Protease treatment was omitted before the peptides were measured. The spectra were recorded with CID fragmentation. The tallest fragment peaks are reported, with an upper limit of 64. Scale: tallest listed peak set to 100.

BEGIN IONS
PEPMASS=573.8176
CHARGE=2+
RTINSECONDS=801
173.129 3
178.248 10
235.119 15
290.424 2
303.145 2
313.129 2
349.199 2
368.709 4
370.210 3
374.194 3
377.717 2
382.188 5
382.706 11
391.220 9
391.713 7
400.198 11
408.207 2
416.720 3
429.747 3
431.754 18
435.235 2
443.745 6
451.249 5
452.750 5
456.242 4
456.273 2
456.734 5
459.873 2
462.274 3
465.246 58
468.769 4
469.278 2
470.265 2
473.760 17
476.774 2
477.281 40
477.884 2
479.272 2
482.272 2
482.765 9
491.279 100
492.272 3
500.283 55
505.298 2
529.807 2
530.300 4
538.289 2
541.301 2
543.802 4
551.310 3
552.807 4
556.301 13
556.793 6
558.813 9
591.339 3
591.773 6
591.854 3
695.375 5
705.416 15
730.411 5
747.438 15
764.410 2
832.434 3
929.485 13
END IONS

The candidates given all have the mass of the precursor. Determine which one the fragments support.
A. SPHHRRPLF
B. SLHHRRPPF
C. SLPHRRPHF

Answer C: SLPHRRPHF. The b and y ion matches total 2 for A, 3 for B and 9 for C.

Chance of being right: 0.99
Fragment assignments: 303.145 (y2) | 400.198 (y3) | 556.301 (y4) | 473.760 (y7^2) | 530.300 (y8^2) | 435.235 (b4) | 591.339 (b5) | 747.438 (b6) | 491.279 (b8^2) | 382.188 (y3-H2O) | 538.289 (y4-H2O) | 695.375 (y5-NH3) | 832.434 (y6-NH3) | 416.720 (y6-NH3^2) | 929.485 (y7-NH3) | 465.246 (y7-NH3^2) | 730.411 (b6-NH3) | 482.272 (b8-H2O^2) | 482.765 (b8-NH3^2) | 173.129 (a2) | 235.119 (PH internal) | 391.220 (PHR internal)